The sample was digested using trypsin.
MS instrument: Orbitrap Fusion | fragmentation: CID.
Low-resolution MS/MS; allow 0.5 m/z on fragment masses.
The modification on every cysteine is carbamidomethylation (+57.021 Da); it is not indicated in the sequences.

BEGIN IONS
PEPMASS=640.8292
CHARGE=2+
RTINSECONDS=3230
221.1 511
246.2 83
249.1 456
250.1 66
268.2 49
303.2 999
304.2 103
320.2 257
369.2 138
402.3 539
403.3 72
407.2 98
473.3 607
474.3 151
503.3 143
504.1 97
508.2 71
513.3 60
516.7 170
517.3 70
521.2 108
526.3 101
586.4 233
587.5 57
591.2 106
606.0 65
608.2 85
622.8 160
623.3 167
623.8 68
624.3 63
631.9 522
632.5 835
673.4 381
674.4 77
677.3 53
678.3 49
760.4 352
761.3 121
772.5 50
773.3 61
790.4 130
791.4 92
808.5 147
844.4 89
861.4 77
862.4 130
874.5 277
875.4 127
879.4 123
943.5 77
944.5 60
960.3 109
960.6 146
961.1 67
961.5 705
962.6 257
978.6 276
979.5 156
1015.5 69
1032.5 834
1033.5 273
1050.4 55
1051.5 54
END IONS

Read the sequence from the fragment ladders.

Neutral precursor mass: 1279.644 Da, from m/z 640.8292 at charge 2+.

Start at 19.018 (water plus a proton) and follow the y series from the C-terminus:
y2 246.2: +227.2 = a gap that could be A + R, or K/Q + V, or L/I + N
y3 303.2: +57.0 = G
y4 402.3: +99.1 = V
y5 473.3: +71.0 = A
y6 586.4: +113.1 = L/I
y7 673.4: +87.0 = S
y8 760.4: +87.0 = S
y9 874.5: +114.1 = N
y10 961.5: +87.0 = S
y11 1032.5: +71.0 = A
Mass difference, last y ion to MH+: 248.2 = a gap that could be F + T, or M(+15.99) + T

b series, read from the N-terminus, beginning at a proton (1.007):
b2 249.1: +248.1 = a gap that could be F + T, or M(+15.99) + T
b3 320.2: +71.1 = A
b4 407.2: +87.0 = S
b5 521.2: +114.0 = N
b6 608.2: +87.0 = S
b8 808.5: +200.3 = a gap that could be A + E, or L/I + S, or T + V
b9 879.4: +70.9 = A
b10 978.6: +99.2 = V
Delta (MH+ - H2O - last b): 284.0 = a gap that could be F + H, or H + M(+15.99), or K/Q + R

These steps get as far as [248.1]ASNSSLAVG[227.2], leaving the gaps open. L = Leu or Ile.

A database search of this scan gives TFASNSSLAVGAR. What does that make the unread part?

The gap of 248.1 is TF, calculated 248.116.
The gap of 227.2 is AR, calculated 227.138.
Its calculated mass is 1279.652 Da, and the precursor gives 1279.644.

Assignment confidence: very high
Peak assignments: a2 221.1 | y2 246.2 | b2 249.1 | y3 303.2 | b3 320.2 | y4 402.3 | y4 iso1 403.3 | b4 407.2 | y5 473.3 | y5 iso1 474.3 | b5-H2O 503.3 | b5 521.2 | y6 586.4 | y6 iso1 587.5 | b6-NH3 591.2 | b6 608.2 | parent-H2O(2+) 631.9 | y7 673.4 | y7 iso1 674.4 | b7-H2O 677.3 | y8 760.4 | y8 iso1 761.3 | b8-H2O 790.4 | b8 808.5 | b9-H2O 861.4 | b9-NH3 862.4 | y9 874.5 | y9 iso1 875.4 | b9 879.4 | y10-H2O 943.5 | y10 961.5 | y10 iso1 962.6 | b10 978.6 | b10 iso1 979.5 | y11-NH3 1015.5 | y11 1032.5 | y11 iso1 1033.5